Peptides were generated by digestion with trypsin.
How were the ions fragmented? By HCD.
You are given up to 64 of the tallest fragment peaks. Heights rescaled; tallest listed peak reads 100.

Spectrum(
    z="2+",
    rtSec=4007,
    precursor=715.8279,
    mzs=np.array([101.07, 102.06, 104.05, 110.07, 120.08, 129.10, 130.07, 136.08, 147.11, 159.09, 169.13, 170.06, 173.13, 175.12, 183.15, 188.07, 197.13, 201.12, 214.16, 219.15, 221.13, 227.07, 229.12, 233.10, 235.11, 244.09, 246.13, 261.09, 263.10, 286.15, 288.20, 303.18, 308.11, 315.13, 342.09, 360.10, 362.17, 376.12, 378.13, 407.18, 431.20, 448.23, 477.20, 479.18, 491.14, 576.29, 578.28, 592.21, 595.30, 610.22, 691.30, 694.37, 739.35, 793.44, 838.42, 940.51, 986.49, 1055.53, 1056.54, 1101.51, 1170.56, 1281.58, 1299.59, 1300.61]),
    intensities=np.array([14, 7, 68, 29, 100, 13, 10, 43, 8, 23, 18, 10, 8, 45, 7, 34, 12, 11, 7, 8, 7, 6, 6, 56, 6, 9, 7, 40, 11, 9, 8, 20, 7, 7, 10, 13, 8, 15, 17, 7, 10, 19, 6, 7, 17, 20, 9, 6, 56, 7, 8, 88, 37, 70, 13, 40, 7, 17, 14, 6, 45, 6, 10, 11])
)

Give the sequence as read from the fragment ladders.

In neutral form, the 2+ precursor at m/z 715.8279 has a mass of 1429.641 Da.

y ladder, read from the C-terminal end, beginning with water plus a proton (19.018):
y1 175.12: +156.10 = R
y2 288.20: +113.08 = L/I
y3 448.23: +160.03 = C(+57.02)
y4 595.30: +147.07 = F
y5 694.37: +99.07 = V
y6 793.44: +99.07 = V
y7 940.51: +147.07 = F
y8 1055.53: +115.02 = D
y9 1170.56: +115.03 = D
Subtracting the last y ion from MH+: 260.09 = possibly E + M

Stepping through the b ions from the N-terminus, beginning from a proton (1.007):
b2 261.09: +260.08 = possibly E + M
b3 376.12: +115.03 = D
b4 491.14: +115.02 = D

Partial sequence: [gap 260.08]DDFVVFC(+57.02)LR. I and L are not distinguished.

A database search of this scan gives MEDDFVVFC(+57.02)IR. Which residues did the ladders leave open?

260.08 Da is ME, whose residues add up to 260.083.
Its calculated mass is 1429.637 Da, and the precursor gives 1429.641.

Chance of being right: 99%
Peak identities:
102.06  Imm-E
104.05  Imm-M
120.08  Imm-F
175.12  y1
233.10  a2
235.11  internal DF-CO
261.09  b2
263.10  internal DF
288.20  y2
308.11  internal FC(+57.02)
342.09  internal EDD-H2O
360.10  internal EDD
362.17  internal DFV
376.12  b3
378.13  internal DDF
407.18  internal VFC(+57.02)
431.20  y3-NH3
448.23  y3
477.20  internal DDFV
491.14  b4
578.28  y4-NH3
595.30  y4
694.37  y5
793.44  y6
940.51  y7
1055.53  y8
1170.56  y9